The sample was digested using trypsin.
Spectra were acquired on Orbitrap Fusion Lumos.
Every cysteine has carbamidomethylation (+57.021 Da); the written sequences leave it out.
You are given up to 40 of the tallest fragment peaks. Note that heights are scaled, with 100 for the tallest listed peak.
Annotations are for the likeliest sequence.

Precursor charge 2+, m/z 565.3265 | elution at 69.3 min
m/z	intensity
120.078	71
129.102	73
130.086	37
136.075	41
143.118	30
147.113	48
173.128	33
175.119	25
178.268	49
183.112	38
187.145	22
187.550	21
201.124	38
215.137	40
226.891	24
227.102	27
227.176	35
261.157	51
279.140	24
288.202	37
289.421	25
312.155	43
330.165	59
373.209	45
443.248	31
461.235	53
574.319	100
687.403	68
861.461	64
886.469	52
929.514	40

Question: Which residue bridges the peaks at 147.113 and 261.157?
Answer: Subtraction gives 114.044, which matches the residue mass of asparagine (N) (114.043).

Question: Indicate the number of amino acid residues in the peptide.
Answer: Residues: 10.

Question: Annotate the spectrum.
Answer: 147.113 y1 +K, 261.157 y2 +N, 461.235 y4 +AE, 574.319 y5 +I, 687.403 y6 +L, 201.124 b2 +LS, 330.165 b3 +E, 443.248 b4 +L, 129.102 y1-H2O, 130.086 y1-NH3, 183.112 b2-H2O, 312.155 b3-H2O, 173.128 a2, 227.176 int LL

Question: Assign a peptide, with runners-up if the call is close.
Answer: LSELLIAENK 0.99

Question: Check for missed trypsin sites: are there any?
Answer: No.

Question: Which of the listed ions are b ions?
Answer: b2, b3 and b4.

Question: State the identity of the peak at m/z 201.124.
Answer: The ion b2 gives the peak at m/z 201.124; it corresponds to the first 2 residues (LS), charge 1+.

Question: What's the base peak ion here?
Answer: The ion y5 accounts for m/z 574.319: the last 5 residues (IAENK), charge 1+.